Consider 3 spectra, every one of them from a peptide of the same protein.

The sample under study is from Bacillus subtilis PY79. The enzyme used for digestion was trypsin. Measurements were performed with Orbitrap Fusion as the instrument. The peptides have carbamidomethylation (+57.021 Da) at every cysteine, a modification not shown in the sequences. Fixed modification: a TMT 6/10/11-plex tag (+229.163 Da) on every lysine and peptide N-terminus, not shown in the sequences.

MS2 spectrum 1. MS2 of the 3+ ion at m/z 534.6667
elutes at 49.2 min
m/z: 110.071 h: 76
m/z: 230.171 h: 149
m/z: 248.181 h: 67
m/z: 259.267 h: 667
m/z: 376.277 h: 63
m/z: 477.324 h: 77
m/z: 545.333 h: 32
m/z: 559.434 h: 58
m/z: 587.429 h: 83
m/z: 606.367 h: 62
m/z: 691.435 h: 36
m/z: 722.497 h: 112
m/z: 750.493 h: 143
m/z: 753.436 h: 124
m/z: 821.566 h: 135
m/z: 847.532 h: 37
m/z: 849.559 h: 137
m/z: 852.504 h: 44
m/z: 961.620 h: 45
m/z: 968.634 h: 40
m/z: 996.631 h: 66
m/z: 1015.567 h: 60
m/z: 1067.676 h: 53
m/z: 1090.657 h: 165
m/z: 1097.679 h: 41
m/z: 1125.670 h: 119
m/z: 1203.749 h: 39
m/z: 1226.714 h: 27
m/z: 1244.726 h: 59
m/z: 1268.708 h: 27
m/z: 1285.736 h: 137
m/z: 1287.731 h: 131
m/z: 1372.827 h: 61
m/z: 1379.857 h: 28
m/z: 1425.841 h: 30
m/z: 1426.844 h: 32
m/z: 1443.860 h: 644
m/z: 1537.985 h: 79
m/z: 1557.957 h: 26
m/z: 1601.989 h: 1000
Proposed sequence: KYVFETK
Posterior probability: 99%
Peak labels: tag ion 230.171, y1+ 376.277, y2+ 477.324, a1+ 559.434, b1+ 587.429, y3+ 606.367, a2+ 722.497, b2+ 750.493, y4+ 753.436, a3+ 821.566, b3+ 849.559, y5+ 852.504, a4+ 968.634, b4+ 996.631, y6+ 1015.567, a5+ 1097.679, b5+ 1125.670, b6+ 1226.714, p+ 1601.989

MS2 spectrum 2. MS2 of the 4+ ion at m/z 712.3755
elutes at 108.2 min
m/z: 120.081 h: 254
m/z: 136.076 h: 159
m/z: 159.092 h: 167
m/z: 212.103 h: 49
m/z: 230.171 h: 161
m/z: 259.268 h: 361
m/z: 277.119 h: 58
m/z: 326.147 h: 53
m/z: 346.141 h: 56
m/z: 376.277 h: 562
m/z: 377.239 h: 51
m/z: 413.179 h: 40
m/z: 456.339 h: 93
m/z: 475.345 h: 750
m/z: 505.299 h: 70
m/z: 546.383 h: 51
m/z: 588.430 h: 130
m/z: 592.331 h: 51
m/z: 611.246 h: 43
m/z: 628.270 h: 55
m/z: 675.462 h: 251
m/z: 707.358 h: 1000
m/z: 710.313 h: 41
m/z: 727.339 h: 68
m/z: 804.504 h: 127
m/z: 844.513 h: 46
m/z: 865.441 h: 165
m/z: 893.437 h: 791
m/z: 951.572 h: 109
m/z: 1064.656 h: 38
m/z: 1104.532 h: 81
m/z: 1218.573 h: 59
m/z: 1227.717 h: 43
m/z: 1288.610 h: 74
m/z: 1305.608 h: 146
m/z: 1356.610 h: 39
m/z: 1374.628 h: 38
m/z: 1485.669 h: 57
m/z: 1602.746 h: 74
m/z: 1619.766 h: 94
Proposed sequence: FQSDWPNNSSQVYLFESLVK
Posterior probability: 99%
Peak labels: immonium F 120.081, immonium Y 136.076, immonium W 159.092, internal PN 212.103, tag ion 230.171, internal FE 277.119, internal PNN 326.147, y1+ 376.277, b1+ 377.239, internal PNNS 413.179, y2+ 475.345, b2+ 505.299, y3+ 588.430, b3+ 592.331, internal PNNSSQ 628.270, y4+ 675.462, b4+ 707.358, y5+ 804.504, a5+ 865.441, b5+ 893.437, y6+ 951.572, y7+ 1064.656, b7+ 1104.532, b8+ 1218.573, y8+ 1227.717, b9+ 1305.608, b10-H2O+ 1374.628, b12-NH3+ 1602.746, b12+ 1619.766

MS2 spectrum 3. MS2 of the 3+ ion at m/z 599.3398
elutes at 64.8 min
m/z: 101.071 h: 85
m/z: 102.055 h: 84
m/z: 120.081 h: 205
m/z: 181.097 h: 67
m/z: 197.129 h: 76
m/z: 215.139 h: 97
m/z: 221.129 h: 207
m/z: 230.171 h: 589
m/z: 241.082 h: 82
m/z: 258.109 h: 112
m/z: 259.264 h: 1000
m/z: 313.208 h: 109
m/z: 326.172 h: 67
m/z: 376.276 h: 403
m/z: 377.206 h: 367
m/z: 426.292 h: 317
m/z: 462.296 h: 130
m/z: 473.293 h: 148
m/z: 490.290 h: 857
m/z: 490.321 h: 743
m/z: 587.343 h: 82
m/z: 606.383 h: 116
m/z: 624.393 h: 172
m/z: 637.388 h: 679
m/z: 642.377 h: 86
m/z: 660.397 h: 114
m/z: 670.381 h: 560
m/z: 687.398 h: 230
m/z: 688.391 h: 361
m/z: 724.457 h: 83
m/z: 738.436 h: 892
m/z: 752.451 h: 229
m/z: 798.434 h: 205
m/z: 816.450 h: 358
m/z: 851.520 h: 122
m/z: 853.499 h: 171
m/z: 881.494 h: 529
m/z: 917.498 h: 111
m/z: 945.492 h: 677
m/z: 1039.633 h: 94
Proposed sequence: M(+15.99)LPTQEITFNK
Posterior probability: 99%
Peak labels: immonium Q 101.071, immonium E 102.055, immonium F 120.081, internal IT-H2O 197.129, internal IT 215.139, tag ion 230.171, internal QE 258.109, y1+ 376.276, b1+ 377.206, b2-CH4SO+ 426.292, a2+ 462.296, y2-NH3+ 473.293, b2+ 490.290, y2+ 490.321, b3+ 587.343, b4-CH4SO+ 624.393, y3+ 637.388, a4+ 660.397, b4-H2O+ 670.381, b4+ 688.391, y4+ 738.436, b5-CH4SO+ 752.451, b5-H2O+ 798.434, b5+ 816.450, y5+ 851.520, b6-CH4SO+ 881.494, a6+ 917.498, b6+ 945.492

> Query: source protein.
Sporulation protein YdcC (ydcC, P96619).

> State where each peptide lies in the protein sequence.
FQSDWPNNSSQVYLFESLVK (110-129), KYVFETK (145-151), MLPTQEITFNK (159-169).

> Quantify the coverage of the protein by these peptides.
11% coverage, from 38 of 338 residues.